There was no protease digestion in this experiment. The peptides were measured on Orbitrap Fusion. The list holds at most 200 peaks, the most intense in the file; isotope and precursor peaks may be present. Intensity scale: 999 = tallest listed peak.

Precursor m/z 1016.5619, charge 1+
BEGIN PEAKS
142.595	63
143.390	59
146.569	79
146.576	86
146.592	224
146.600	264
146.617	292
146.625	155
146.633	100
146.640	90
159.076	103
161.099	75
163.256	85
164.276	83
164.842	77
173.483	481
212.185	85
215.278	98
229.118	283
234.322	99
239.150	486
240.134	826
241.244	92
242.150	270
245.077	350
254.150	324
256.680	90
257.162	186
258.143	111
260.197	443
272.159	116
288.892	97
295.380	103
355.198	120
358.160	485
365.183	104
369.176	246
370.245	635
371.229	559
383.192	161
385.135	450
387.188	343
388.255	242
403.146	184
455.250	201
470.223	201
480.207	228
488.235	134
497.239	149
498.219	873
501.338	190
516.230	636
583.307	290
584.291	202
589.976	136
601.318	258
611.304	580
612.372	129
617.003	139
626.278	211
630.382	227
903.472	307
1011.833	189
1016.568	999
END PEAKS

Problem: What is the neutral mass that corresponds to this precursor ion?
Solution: 1015.555 Da, which is the difference m/z − 1.00728 multiplied by 1.

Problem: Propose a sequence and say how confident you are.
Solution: GTIDEIQKL
Assignment confidence: 99%

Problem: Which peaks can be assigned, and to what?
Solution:
b2 159.076
y2 260.197
b3 272.159
internal-IDE 358.160
b4-H2O 369.176
y3-H2O 370.245
b4 387.188
y3 388.255
a5 488.235
b5-H2O 498.219
y4 501.338
b5 516.230
b6-H2O 611.304
y5-H2O 612.372
y5 630.382
precursor 1016.568

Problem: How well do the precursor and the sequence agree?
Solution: The computed m/z is 1016.5623; the error is therefore -0.3 ppm.

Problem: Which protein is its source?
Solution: DNA damage-binding protein 1 (DDB1, Q16531), residues 702 to 710.